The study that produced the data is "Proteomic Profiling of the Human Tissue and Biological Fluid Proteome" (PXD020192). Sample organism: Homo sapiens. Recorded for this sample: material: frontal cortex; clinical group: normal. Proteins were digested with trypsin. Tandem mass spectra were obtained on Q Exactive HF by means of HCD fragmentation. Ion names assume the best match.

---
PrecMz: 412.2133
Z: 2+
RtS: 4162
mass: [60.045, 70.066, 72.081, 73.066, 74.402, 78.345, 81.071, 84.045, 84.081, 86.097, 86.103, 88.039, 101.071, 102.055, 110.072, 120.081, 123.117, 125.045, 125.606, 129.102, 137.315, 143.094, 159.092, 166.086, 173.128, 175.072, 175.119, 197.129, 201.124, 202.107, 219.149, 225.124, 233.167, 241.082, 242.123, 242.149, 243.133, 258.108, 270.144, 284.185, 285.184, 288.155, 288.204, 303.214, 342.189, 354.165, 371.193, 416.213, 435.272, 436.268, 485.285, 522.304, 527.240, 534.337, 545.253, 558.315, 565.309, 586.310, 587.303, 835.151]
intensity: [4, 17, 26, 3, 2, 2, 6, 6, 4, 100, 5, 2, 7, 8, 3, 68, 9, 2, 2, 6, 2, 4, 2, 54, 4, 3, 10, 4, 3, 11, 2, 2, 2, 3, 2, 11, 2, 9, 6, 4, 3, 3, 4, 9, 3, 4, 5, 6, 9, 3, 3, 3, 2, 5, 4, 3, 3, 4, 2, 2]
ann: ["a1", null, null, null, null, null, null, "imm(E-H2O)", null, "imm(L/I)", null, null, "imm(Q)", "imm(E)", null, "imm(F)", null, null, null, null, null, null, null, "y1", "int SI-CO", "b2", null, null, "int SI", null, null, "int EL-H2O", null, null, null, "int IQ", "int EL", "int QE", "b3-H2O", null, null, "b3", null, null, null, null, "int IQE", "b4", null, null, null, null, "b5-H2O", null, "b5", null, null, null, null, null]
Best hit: SSIQELF - 0.90
Chemical formula: C37H58N8O13; Calculated monoisotopic mass: 822.4123 Da; Precursor mass error: -0.3 ppm; Bond coverage: 5 of 6; Observed mass: 822.412 Da